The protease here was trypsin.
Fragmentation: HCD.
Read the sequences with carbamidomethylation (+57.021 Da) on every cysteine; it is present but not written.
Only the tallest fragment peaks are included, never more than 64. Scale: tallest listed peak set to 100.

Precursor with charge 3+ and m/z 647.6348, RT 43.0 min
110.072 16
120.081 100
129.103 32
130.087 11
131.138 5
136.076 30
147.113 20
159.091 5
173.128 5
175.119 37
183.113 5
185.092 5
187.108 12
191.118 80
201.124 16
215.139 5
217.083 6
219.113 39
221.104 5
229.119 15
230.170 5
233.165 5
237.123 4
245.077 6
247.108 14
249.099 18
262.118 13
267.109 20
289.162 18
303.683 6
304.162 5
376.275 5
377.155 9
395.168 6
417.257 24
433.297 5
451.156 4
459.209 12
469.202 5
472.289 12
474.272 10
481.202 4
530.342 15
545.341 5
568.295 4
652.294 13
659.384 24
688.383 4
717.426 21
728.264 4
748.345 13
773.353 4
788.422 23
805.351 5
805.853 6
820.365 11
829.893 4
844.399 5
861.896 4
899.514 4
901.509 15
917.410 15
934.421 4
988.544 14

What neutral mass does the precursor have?
1939.883 Da, from (m/z − 1.00728) × 3.

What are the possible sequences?
AFLDEDDM(ox)SLEEIKNR
Probability correct: 99%

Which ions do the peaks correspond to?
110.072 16 n/a
120.081 100 immonium F
129.103 32 n/a
130.087 11 n/a
131.138 5 n/a
136.076 30 n/a
147.113 20 n/a
159.091 5 n/a
173.128 5 internal SL-CO
175.119 37 y1
183.113 5 internal SL-H2O
185.092 5 n/a
187.108 12 n/a
191.118 80 a2
201.124 16 internal SL
215.139 5 n/a
217.083 6 internal DE-CO
219.113 39 b2
221.104 5 n/a
229.119 15 internal LD
230.170 5 n/a
233.165 5 n/a
237.123 4 n/a
245.077 6 internal DE
247.108 14 n/a
249.099 18 n/a
262.118 13 n/a
267.109 20 n/a
289.162 18 y2
303.683 6 n/a
304.162 5 n/a
376.275 5 n/a
377.155 9 n/a
395.168 6 n/a
417.257 24 y3
433.297 5 n/a
451.156 4 n/a
459.209 12 internal SLEE
469.202 5 n/a
472.289 12 n/a
474.272 10 n/a
481.202 4 n/a
530.342 15 y4
545.341 5 n/a
568.295 4 y9^2
652.294 13 n/a
659.384 24 y5
688.383 4 n/a
717.426 21 n/a
728.264 4 n/a
748.345 13 n/a
773.353 4 y13-CH4SO^2
788.422 23 y6
805.351 5 y13^2
805.853 6 y13^2 isotope
820.365 11 n/a
829.893 4 y14-CH4SO^2
844.399 5 n/a
861.896 4 y14^2
899.514 4 n/a
901.509 15 y7
917.410 15 n/a
934.421 4 n/a
988.544 14 y8

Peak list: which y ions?
y1, y2, y3, y4, y5, y6, y7, y8, y9, y13 and y14.

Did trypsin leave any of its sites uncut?
1 found, after K14.

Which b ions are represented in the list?
b2.